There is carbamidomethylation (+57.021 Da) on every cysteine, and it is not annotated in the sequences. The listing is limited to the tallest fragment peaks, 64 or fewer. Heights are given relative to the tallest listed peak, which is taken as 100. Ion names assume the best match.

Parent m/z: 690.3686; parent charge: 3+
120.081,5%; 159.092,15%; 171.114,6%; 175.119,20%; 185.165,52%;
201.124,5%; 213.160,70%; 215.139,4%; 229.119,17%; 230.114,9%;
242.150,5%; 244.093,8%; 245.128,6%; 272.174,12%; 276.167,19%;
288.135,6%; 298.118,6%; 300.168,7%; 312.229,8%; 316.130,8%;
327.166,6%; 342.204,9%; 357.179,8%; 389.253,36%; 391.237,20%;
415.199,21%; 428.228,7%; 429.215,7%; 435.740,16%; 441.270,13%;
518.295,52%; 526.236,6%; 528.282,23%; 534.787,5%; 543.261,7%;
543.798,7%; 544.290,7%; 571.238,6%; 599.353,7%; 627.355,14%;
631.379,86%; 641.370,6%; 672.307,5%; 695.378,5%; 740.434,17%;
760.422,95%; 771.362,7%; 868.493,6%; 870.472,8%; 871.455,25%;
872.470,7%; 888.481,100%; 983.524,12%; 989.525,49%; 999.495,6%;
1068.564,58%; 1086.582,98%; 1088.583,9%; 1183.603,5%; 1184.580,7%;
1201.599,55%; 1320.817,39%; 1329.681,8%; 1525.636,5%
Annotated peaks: 175.119 (y1); 276.167 (y2); 389.253 (y3); 518.295 (y4); 631.379 (y5); 760.422 (y6); 888.481 (y7); 989.525 (y8); 1086.582 (y9); 543.798 (y9^2); 1201.599 (y10); 1329.681 (y11); 213.160 (b2); 312.229 (b3); 441.270 (b4); 627.355 (b5); 740.434 (b6); 868.493 (b7); 983.524 (b8); 870.472 (y7-H2O); 871.455 (y7-NH3); 435.740 (y7-H2O^2); 1068.564 (y9-H2O); 534.787 (y9-H2O^2); 1183.603 (y10-H2O); 1184.580 (y10-NH3); 185.165 (a2); 599.353 (a5); 201.124 (internal VE-CO); 215.139 (internal LT); 229.119 (internal VE); 230.114 (internal TQ); 242.150 (internal LQ); 244.093 (internal QD); 288.135 (internal EW-CO); 298.118 (internal EW-H2O); 316.130 (internal EW); 327.166 (internal PTQ); 342.204 (internal LVE); 357.179 (internal LQD); 415.199 (internal VEW); 428.228 (internal WLQ); 429.215 (internal EWL); 528.282 (internal LVEW); 543.261 (internal WLQD); 159.092 (immonium W)
Interpretation: VLVEWLQDPTQELELTR, probability 99%
Modified residues: none; Error: -0.0 ppm; Cleavages seen: 15 of 16; Protein: Protein farnesyltransferase/geranylgeranyltransferase type-1 subunit alpha (LOC113498340, A0A7E5W1G5); Position in protein: 122-138; Measured neutral mass: 2068.084 Da; Residues the ladder does not order: V1-L2

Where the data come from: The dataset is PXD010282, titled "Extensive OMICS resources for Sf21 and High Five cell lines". Species listed for the study: Spodoptera frugiperda and Trichoplusia ni. Recorded for this sample: strain: High Five; material: cells; extract: tryptic peptides, high pH reversed-phase prefractionated; method: MaxQuant Andromeda peak list, HCD FTMS. Digestion was done with trypsin. Fragments with a clear isotope pattern were recalculated as singly charged ions.